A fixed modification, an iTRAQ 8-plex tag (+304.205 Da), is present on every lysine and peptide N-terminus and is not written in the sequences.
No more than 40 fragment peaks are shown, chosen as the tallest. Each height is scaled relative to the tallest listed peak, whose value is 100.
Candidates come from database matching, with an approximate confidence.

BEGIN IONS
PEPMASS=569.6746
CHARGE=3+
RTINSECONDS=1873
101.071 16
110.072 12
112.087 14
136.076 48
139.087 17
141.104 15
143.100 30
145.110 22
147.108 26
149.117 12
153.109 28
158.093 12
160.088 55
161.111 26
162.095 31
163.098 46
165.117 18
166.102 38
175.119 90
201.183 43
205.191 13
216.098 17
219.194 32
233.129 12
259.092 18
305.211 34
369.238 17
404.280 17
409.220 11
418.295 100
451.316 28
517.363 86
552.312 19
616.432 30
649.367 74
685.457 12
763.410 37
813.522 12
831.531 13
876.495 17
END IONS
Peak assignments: {"175.119": "y1 +R", "552.312": "y4 +YTL", "649.367": "y5 +P", "763.410": "y6 +N", "876.495": "y7 +L", "418.295": "b1 +I", "517.363": "b2 +V", "616.432": "b3 +V", "831.531": "b5 +SQ", "158.093": "y1-NH3", "685.457": "b4-H2O", "813.522": "b5-H2O", "216.098": "int SQ", "101.071": "imm. Q", "112.087": "imm. R-NH3", "136.076": "imm. Y", "305.211": "cleaved tag"}
Candidate peptides: {"IVVSQLNPYTLR": "99%"}
Modifications: only the fixed ones | Formula: C71[13C]7H131N20[15N]O21 | Theoretical neutral mass: 1706.0034 Da | Error: -0.8 ppm | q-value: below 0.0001 | Precursor neutral mass: 1706.002 Da | Order not fixed by the main ion series: S4-Q5, Y9-L11

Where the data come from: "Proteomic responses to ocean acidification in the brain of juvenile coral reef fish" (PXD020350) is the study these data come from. Sample organism: Acanthochromis polyacanthus. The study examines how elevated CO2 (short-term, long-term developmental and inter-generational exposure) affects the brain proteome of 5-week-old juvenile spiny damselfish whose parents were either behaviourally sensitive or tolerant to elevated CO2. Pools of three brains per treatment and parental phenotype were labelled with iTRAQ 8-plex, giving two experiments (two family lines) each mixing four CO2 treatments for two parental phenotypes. Recorded for this sample: material: whole brain; time: juvenile, 5 weeks old; extract: protein, tryptic peptides, SCX fractionated; mixed channels: control and elevated CO2 (short-term, long-term, inter-generational) for sensitive and tolerant parental phenotypes. Enzyme used for proteolysis: trypsin. The instrument was Q Exactive HF.